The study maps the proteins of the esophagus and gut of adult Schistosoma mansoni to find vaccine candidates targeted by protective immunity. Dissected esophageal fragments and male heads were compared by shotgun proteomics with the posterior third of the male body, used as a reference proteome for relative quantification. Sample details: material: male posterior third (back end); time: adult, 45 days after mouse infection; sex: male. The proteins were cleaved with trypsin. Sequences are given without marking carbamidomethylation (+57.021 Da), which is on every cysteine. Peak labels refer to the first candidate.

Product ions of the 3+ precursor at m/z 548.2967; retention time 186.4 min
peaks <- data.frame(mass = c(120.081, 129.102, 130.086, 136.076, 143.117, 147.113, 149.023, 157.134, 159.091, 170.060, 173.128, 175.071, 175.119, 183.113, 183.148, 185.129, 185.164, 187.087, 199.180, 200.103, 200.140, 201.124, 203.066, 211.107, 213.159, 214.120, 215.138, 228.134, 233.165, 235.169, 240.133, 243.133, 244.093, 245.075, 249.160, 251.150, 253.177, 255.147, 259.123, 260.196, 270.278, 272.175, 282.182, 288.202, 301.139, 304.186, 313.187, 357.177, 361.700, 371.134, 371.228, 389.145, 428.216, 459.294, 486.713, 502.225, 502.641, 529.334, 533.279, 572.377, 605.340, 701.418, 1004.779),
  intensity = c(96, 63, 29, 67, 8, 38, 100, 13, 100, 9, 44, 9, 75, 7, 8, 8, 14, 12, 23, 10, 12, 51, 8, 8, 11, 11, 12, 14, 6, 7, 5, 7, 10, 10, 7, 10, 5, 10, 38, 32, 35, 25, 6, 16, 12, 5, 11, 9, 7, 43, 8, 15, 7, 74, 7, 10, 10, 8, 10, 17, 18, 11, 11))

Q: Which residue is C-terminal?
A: Lysine, i.e. K.

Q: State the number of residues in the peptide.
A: A total of 14 residues.

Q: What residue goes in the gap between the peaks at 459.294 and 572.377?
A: Observed 113.083, residue mass 113.084, matched to leucine or isoleucine (L/I).

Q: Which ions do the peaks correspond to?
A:
y(1)+ +K	147.11
y(2)+ +L	260.20
y(4)+ +AQ	459.29
y(5)+ +I	572.38
y(6)+ +E	701.42
b(2)+ +DS	203.07
b(3)+ +W	389.15
b(4)+ +I	502.23
y(1)-H2O+	129.10
y(1)-NH3+	130.09
y(3)-NH3+	371.23
b(3)-H2O+	371.13
a(2)+	175.07
internal IAQ	313.19
internal LNE	357.18
internal NEIA	428.22
immonium W	159.09

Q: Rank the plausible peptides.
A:
  DSWIVNLNEIAQLK	almost certain

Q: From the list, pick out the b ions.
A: b2, b3 and b4.